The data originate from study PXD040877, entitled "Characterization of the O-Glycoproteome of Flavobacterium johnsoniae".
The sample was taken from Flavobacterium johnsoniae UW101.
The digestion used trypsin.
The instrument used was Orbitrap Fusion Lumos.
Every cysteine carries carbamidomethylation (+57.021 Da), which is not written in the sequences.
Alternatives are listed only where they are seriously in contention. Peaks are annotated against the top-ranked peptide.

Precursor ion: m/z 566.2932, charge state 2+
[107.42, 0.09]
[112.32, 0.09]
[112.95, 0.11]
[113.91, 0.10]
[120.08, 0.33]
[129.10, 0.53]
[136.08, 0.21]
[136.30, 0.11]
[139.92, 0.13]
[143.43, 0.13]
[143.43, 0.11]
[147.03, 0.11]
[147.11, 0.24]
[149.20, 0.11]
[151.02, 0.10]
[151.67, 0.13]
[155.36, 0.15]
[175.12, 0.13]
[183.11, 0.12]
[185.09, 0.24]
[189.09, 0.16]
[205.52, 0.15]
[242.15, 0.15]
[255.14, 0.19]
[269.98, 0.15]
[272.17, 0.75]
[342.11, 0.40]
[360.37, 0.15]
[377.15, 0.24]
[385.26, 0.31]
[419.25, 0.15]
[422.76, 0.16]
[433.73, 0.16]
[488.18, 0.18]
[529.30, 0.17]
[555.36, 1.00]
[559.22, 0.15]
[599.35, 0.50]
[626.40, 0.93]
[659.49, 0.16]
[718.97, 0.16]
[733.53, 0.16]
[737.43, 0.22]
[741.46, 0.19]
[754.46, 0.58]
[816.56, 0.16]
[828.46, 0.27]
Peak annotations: 175.12 y1, 272.17 y2, 385.26 y3, 555.36 y5, 626.40 y6, 754.46 y7, 255.14 y2-NH3, 737.43 y7-NH3, 488.18 b4-H2O, 559.22 b5-H2O, 242.15 int AGL, 377.15 int TM(ox)Q
Putative IDs:
1. ETM(ox)QAGLLPR: confident
Error: -3.1 ppm
Share of listed intensity explained: 43%
Backbone bonds with an ion: 6 of 9
Neutral mass: 1130.572 Da